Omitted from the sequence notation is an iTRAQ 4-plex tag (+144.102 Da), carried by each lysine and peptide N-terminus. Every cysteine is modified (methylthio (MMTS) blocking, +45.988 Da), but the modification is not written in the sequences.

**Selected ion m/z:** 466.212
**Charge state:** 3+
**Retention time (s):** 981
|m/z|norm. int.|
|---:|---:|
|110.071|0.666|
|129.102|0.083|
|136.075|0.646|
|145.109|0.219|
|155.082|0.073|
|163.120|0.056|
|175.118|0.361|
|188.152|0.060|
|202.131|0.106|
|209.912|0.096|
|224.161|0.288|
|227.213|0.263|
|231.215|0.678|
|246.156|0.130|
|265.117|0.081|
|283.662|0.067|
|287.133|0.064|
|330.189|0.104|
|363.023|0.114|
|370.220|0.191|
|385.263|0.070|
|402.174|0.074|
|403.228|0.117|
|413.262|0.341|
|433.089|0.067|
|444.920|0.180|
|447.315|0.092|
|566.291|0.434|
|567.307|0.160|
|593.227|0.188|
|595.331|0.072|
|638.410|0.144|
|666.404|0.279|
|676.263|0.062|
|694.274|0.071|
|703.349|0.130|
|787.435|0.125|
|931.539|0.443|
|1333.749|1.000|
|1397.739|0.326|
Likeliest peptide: GQCNTHYVER
ID confidence: 0.99
Competing matches: none
Modifications: only the fixed ones
Elemental formula: C54[13C]3H89N18[15N]O18S2
Share of listed intensity explained: 37%
Bond coverage: 7 of 9
Measured neutral mass: 1395.614 Da
Order taken from the database: C3-N4, V8-E9
Ion assignments:
110.071 → immonium H
136.075 → immonium Y
145.109 → tag ion
175.118 → y1
202.131 → b1
287.133 → y2-17
330.189 → b2
402.174 → internal THY
403.228 → y3
566.291 → y4
593.227 → b4
676.263 → b5-18
694.274 → b5
703.349 → y5

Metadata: Species in the dataset: Triticum aestivum and Triticum turgidum subsp. durum. Digestion was done with trypsin. The spectra were recorded on Q Exactive HF.